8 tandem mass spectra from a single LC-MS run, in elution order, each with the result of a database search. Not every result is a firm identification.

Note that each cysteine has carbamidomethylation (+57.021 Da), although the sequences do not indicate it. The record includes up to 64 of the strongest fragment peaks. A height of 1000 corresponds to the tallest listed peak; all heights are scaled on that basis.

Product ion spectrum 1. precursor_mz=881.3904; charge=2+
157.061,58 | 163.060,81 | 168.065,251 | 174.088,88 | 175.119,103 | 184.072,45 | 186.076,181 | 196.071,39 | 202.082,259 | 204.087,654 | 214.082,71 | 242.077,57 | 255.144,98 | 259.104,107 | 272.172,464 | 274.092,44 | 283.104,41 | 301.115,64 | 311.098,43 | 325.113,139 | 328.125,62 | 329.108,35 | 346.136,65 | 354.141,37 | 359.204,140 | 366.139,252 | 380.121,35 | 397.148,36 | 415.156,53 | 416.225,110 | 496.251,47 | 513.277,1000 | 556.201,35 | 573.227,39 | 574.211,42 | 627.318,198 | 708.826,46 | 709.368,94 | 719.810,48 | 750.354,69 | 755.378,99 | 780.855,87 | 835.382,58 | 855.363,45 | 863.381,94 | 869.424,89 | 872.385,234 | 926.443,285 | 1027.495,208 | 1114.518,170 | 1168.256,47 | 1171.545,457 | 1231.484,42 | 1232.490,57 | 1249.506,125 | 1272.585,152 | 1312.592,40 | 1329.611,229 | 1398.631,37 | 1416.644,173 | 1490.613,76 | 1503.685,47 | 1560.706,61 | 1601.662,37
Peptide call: SGSNWGRGSNMN(deam)SGPPR
How sure: moderate, 70%
Other possibilities: anything else (very low, 30%)
Assignments:
175.119 → y1
214.082 → b3-H2O
255.144 → y2-NH3
259.104 → int. GSN
272.172 → y2
328.125 → b4-H2O
329.108 → b4-NH3
346.136 → b4
496.251 → y5-NH3
513.277 → y5
708.826 → y13^2+
872.385 → parent-H2O^2+
1231.484 → b12-H2O
1232.490 → b12-H2O 13C
1249.506 → b12
1398.631 → y13-H2O
1416.644 → y13
1490.613 → b15

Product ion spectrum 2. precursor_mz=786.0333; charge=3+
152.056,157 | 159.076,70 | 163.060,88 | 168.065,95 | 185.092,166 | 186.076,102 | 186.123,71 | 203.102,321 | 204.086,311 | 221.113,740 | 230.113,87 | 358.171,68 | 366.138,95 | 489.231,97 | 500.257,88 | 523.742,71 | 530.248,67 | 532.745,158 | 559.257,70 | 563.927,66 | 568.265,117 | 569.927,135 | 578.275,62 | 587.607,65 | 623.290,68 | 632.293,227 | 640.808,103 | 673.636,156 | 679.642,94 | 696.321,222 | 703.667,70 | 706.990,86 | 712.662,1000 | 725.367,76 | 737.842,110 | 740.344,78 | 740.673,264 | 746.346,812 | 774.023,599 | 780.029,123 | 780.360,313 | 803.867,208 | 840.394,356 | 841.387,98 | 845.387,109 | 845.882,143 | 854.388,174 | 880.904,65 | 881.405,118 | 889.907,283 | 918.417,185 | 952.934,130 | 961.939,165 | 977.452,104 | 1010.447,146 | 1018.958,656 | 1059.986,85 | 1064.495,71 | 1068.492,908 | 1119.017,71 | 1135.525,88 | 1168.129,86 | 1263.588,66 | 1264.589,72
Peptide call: unknown

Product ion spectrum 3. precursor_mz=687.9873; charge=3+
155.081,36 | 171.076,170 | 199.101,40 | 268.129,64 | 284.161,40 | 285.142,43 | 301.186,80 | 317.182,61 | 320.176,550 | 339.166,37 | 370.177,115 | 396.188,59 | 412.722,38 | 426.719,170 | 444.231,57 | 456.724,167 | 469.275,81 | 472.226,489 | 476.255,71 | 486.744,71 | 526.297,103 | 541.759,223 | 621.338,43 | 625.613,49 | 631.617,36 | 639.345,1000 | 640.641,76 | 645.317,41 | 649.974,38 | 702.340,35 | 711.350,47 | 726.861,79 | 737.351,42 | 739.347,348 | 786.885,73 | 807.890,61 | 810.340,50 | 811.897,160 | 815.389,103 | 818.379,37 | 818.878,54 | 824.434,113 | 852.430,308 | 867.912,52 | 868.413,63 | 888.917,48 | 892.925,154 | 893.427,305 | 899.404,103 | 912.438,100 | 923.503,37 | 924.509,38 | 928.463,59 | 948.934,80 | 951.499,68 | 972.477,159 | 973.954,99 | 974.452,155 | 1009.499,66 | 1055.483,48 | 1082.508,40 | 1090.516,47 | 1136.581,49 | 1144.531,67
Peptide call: GLP(ox)GPP(ox)GSNGNP(ox)GPP(ox)GPSGSP(ox)GK
How sure: very low, 35%
Other possibilities: anything else (moderate, 65%)
Assignments:
284.161 → b3
317.182 → y3
456.724 → y10^2+
541.759 → y12^2+
645.317 → y7
702.340 → y8
815.389 → y9
912.438 → y10
1082.508 → y12

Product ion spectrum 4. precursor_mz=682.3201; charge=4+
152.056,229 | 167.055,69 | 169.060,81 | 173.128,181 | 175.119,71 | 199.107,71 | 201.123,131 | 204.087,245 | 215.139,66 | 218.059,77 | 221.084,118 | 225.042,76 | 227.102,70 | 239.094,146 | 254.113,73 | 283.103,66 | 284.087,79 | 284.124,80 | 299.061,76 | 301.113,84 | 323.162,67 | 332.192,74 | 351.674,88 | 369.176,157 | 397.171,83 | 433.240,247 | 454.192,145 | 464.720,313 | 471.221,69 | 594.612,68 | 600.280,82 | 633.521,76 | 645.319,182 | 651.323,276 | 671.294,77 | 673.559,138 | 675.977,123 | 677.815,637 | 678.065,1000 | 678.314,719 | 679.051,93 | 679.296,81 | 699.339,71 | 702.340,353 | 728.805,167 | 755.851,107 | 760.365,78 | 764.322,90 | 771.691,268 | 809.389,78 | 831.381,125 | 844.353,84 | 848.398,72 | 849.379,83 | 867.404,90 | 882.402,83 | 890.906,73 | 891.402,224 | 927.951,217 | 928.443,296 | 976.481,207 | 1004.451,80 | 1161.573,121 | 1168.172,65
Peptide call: QGDLGCGSPPHRPPAPSSPEGPDTGQK
How sure: very high, 99%
Assignments:
169.060 → b2-NH3
199.107 → int. PE-CO
218.059 → int. GC
227.102 → int. PE
283.103 → b3-H2O
284.087 → b3-NH3
284.124 → int. PEG
301.113 → b3
323.162 → y6^2+
332.192 → y3
351.674 → y7^2+
369.176 → int. PSSP
397.171 → b4-NH3
433.240 → y4
454.192 → b5-NH3
464.720 → y9^2+
471.221 → b5
600.280 → y12^2+
645.319 → y6
651.323 → y19^3+
677.815 → parent-H2O^4+
678.065 → parent-NH3^4+
678.314 → parent-NH3^4+ 13C
699.339 → y21^3+
702.340 → y7
755.851 → b15-NH3^2+
771.691 → y23^3+
809.389 → y24^3+
831.381 → y8
890.906 → b18-H2O^2+
891.402 → b18-NH3^2+
927.951 → y18^2+
928.443 → y9
976.481 → y19^2+
1004.451 → b20-NH3^2+

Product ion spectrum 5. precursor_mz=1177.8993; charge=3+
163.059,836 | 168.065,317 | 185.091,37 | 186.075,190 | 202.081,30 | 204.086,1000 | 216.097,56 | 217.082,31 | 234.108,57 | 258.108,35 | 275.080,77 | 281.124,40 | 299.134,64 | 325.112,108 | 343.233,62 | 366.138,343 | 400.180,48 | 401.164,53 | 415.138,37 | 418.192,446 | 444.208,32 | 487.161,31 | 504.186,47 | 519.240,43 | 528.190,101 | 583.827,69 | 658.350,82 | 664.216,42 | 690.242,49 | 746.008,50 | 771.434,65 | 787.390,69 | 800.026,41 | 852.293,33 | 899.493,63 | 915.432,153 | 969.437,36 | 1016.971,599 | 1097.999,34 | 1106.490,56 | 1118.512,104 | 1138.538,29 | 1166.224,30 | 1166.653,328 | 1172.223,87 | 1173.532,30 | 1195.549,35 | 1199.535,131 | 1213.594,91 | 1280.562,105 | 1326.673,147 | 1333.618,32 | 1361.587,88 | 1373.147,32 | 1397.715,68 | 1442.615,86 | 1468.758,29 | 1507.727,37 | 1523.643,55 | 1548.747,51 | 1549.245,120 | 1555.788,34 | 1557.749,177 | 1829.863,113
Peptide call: unknown

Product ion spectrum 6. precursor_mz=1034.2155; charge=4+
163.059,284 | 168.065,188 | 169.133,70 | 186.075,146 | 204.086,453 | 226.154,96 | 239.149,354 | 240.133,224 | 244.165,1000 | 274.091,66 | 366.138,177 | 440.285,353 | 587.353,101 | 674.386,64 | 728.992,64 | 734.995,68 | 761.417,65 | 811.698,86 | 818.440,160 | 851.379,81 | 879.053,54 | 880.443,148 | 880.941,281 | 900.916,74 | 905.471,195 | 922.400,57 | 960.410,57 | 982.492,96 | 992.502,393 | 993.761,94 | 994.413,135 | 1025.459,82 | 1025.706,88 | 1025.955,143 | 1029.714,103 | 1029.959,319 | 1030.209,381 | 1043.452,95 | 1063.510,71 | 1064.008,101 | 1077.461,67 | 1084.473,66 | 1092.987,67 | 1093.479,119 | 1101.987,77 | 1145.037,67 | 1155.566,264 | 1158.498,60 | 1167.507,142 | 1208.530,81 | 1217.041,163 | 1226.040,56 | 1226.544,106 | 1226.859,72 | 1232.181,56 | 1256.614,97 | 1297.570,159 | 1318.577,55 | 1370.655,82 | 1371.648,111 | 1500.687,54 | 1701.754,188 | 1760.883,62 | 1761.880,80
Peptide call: QKPATETSMNTASHSLCEQTMVN(deam)SENTYSSGSSFPVPK
How sure: low, 50%
Other possibilities: QKPATETSMNTASHSLCEQTMVNSEN(deam)TYSSGSSFPVPK (very low, 35%); anything else (very low, 15%)
Assignments (first sequence):
226.154 → y2-H2O
239.149 → b2-H2O
240.133 → b2-NH3
244.165 → y2
440.285 → y4
587.353 → y5
674.386 → y6
734.995 → b20^3+
761.417 → y7
811.698 → b22^3+
818.440 → y8
851.379 → y16^2+
879.053 → b24^3+
900.916 → y17^2+
905.471 → y9
992.502 → y10
993.761 → b27^3+
1029.714 → parent-H2O^4+
1029.959 → parent-NH3^4+
1030.209 → parent-NH3^4+ 13C
1092.987 → b20-H2O^2+
1093.479 → b20-NH3^2+
1101.987 → b20^2+
1155.566 → y11
1158.498 → b21-H2O^2+
1167.507 → b21^2+
1208.530 → b22-NH3^2+
1217.041 → b22^2+
1232.181 → b34^3+
1256.614 → y12
1297.570 → b36^3+
1370.655 → y13
1371.648 → y13 13C
1701.754 → y16

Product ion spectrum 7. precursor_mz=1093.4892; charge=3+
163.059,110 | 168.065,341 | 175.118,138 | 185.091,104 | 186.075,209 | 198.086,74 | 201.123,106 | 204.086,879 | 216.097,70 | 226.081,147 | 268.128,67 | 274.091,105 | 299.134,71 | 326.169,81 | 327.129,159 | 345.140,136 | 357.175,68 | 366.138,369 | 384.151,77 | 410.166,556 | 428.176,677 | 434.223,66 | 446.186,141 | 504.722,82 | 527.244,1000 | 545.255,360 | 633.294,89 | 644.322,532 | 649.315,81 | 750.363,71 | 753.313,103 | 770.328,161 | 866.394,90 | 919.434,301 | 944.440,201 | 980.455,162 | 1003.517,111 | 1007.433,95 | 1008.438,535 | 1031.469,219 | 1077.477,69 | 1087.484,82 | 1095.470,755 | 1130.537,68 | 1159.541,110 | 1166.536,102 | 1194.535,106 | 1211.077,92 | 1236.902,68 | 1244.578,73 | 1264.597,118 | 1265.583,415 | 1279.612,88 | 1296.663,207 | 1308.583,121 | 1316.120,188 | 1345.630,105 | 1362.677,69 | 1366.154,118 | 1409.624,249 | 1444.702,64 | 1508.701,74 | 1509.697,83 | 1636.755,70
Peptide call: KPADDQDPIDALSGDLDSCPSTTETSQN(deam)TAK
How sure: moderate, 75%
Other possibilities: anything else (very low, 25%)
Assignments:
201.123 → y2-NH3
326.169 → int. DPI
327.129 → int. QN(deam)T-H2O
345.140 → int. QN(deam)T
434.223 → y4
446.186 → int. ETSQ
527.244 → b5
545.255 → y5-NH3
633.294 → y12^2+
649.315 → y6
750.363 → y7
770.328 → b7
1007.433 → b19^2+
1077.477 → b10-H2O
1087.484 → parent-H2O^3+
1166.536 → b11
1265.583 → y12
1279.612 → b12

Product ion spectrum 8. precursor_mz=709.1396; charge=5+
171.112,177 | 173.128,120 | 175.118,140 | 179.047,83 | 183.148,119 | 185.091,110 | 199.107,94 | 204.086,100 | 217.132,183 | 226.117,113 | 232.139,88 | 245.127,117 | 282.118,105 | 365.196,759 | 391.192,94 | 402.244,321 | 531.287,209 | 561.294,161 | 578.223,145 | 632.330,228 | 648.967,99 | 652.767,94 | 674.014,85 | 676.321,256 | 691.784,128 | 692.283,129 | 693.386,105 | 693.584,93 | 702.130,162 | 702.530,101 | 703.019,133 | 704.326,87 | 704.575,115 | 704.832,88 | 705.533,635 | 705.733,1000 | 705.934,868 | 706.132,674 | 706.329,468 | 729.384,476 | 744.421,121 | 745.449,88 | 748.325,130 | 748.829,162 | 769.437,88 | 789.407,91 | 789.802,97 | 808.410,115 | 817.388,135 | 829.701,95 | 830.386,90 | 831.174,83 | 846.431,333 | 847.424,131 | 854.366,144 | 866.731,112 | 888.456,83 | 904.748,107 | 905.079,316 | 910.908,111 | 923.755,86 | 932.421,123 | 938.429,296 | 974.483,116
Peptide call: SGHSDSN(deam)GFAGHINLPDLVQQSHSPAGTPTEGLGR
How sure: moderate, 75%
Other possibilities: anything else (very low, 25%)
Assignments:
171.112 → int. GL
175.118 → y1
185.091 → int. SP
199.107 → int. TP
226.117 → int. PAG
232.139 → y2
282.118 → b3
365.196 → y7^2+
402.244 → y4
531.287 → y5
578.223 → b12^2+
632.330 → y6
691.784 → b14^2+
692.283 → b14^2+ 13C
705.533 → parent-H2O^5+
705.733 → parent-NH3^5+
705.934 → parent-NH3^5+ 13C
706.132 → parent-NH3^5+ 13C2
706.329 → parent-NH3^5+ 13C3
729.384 → y7
748.325 → b15^2+
748.829 → b15^2+ 13C
854.366 → b17^2+
904.748 → b27^3+
905.079 → b27^3+ 13C
910.908 → b18^2+
938.429 → b28^3+

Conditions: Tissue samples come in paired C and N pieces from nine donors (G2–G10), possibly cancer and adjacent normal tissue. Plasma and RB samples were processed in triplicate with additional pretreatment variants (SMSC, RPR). Enzyme used for proteolysis: trypsin. Fragmentation mode: HCD.